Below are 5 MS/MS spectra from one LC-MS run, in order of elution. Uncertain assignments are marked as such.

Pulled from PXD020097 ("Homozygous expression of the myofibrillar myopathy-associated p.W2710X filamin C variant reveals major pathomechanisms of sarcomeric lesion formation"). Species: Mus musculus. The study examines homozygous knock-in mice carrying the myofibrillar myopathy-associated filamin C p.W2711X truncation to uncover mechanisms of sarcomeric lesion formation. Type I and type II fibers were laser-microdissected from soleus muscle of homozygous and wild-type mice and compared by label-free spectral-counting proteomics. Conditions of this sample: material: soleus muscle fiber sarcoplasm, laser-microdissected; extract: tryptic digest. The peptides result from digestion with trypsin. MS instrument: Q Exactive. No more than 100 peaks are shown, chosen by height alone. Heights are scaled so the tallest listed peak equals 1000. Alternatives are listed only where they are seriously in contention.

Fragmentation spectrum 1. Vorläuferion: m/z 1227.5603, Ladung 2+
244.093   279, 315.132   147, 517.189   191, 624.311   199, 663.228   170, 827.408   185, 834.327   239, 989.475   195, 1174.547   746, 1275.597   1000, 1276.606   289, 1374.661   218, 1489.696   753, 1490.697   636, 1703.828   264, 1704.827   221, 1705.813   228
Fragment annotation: y5 624.311; y8 989.475; y11 1174.547; y12 1275.597; y13 1374.661; y14 1489.696; y16 1703.828; b2 244.093; b3 315.132; b5 517.189; b8-H2O 834.327; y12 iso1 1276.606; y14 iso1 1490.697; y16 iso1 1704.827
ID: [Carbamidomethyl]-GEASDYATLDVTGGAYTTYASQR
Assignment confidence: 0.35
Other contenders: something unlisted (prob. 0.65)

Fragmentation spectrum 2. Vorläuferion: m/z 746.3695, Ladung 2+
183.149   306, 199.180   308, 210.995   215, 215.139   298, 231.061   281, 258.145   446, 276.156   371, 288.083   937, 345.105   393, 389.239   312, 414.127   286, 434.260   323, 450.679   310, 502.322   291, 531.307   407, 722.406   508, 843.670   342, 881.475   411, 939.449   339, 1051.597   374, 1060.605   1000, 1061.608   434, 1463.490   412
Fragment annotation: y2 276.156; y3 389.239; y4 502.322; y6 722.406; y9 1060.605; b2 231.061; b3 288.083; b4 345.105; y2-H2O 258.145; b5-H2O 414.127; y9 iso1 1061.608
ID: [Formyl]-SDGGSPIQGYIIEK
Assignment confidence: 0.85
Other contenders: something unlisted (prob. 0.15)
Molecular formula: C65H102N16O24
Order taken from the database: S1-D2, P6-Q8, G9-Y10, E13-K14

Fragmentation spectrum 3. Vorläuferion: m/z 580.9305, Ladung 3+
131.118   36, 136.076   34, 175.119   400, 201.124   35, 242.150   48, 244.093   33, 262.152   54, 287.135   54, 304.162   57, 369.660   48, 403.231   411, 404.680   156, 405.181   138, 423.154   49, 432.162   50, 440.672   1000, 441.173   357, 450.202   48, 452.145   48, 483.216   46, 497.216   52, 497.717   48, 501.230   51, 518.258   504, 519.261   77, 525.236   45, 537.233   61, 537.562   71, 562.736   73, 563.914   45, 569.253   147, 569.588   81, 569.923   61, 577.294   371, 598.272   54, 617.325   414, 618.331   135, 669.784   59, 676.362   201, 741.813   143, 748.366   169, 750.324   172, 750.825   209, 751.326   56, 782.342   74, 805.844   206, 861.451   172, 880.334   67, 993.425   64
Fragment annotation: y1 175.119; y2 304.162; y3 403.231; y4 518.258; y5 617.325; y6 748.366; y7 861.451; y12++ 750.324; b2 242.150; b7 880.334; b8 993.425; y2-NH3 287.135; y4-NH3 501.230; y12-NH3++ 741.813; y13-NH3++ 805.844; y4 iso1 519.261; y5 iso1 618.331; y12++ iso1 750.825; y12++ iso2 751.326
ID: LQNEIEDLMVDVER, carrying a calcium ion in place of two protons (+37.947 Da) at an undetermined site
Assignment confidence: 0.90

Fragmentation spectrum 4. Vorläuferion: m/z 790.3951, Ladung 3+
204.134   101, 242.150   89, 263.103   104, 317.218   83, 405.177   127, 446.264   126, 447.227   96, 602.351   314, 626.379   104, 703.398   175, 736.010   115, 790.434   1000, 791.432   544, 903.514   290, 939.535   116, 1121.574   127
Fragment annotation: y2 204.134; y3 317.218; y4 446.264; y5 602.351; y6 703.398; y8 903.514; b4 405.177; internal LGA 242.150; internal FD 263.103; internal AFDI 447.227
ID: AAFDIFVLGAEDGC[Carbamidomethyl]ISTK[Formyl]ELGK
Assignment confidence: 0.40
Other contenders: something unlisted (prob. 0.60)

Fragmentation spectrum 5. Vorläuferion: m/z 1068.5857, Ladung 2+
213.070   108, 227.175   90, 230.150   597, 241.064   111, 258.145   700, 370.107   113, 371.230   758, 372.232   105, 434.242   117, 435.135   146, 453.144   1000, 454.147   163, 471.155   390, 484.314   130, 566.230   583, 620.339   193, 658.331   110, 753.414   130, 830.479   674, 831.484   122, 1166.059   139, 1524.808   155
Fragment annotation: y3 434.242; y5 620.339; y7 830.479; b2 258.145; b3 371.230; b4 484.314; b7-H2O 753.414; a2 230.150; internal II 227.175; b3 iso1 372.232; y7 iso1 831.484
ID: [Carbamidomethyl]-SIILEGTYTGTLPISVTWK
Assignment confidence: 0.40
Other contenders: something unlisted (prob. 0.60)